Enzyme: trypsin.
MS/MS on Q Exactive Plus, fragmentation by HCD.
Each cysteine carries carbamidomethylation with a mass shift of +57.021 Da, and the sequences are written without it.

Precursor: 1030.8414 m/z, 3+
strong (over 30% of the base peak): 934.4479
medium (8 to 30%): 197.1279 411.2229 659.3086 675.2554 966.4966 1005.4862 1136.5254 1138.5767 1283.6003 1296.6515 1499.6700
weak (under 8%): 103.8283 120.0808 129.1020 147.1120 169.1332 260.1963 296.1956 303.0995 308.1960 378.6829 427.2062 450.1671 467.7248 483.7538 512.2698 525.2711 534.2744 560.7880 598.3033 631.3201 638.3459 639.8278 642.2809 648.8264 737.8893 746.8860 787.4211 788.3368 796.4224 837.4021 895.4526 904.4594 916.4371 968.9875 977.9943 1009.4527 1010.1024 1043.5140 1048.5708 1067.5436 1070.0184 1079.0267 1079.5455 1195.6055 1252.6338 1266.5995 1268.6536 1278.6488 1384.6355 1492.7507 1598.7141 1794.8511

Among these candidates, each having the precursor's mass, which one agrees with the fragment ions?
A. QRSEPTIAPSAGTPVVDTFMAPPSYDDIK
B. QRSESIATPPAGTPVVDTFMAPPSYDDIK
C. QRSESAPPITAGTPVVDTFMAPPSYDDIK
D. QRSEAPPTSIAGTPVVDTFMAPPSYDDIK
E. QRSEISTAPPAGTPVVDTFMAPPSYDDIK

C, QRSESAPPITAGTPVVDTFMAPPSYDDIK. Matched fragment ions of the b and y series: 26 for A, 26 for B, 31 for C, 26 for D and 26 for E.

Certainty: high
Fragment assignments:
147.1120 → y1
260.1963 → y2
837.4021 → y7
934.4479 → y8
467.7248 → y8^2
1005.4862 → y9
1136.5254 → y10
1283.6003 → y11
1384.6355 → y12
1499.6700 → y13
1598.7141 → y14
1794.8511 → y16
659.3086 → b6
378.6829 → b7^2
427.2062 → b8^2
966.4966 → b9
483.7538 → b9^2
1067.5436 → b10
534.2744 → b10^2
1138.5767 → b11
1195.6055 → b12
598.3033 → b12^2
1296.6515 → b13
648.8264 → b13^2
1492.7507 → b15
746.8860 → b15^2
796.4224 → b16^2
904.4594 → b18^2
977.9943 → b19^2
1043.5140 → b20^2
1079.0267 → b21^2
129.1020 → y1-H2O
916.4371 → y8-H2O
642.2809 → b6-NH3
525.2711 → b10-H2O^2
560.7880 → b11-H2O^2
1278.6488 → b13-H2O
639.8278 → b13-H2O^2
737.8893 → b15-H2O^2
787.4211 → b16-H2O^2
895.4526 → b18-H2O^2
968.9875 → b19-H2O^2
1070.0184 → b21-H2O^2
1268.6536 → a13
169.1332 → int PV-CO
197.1279 → int PV
296.1956 → int PVV
308.1960 → int PPI
411.2229 → int PVVD
512.2698 → int PVVDT
675.2554 → int PPSYDD
120.0808 → imm F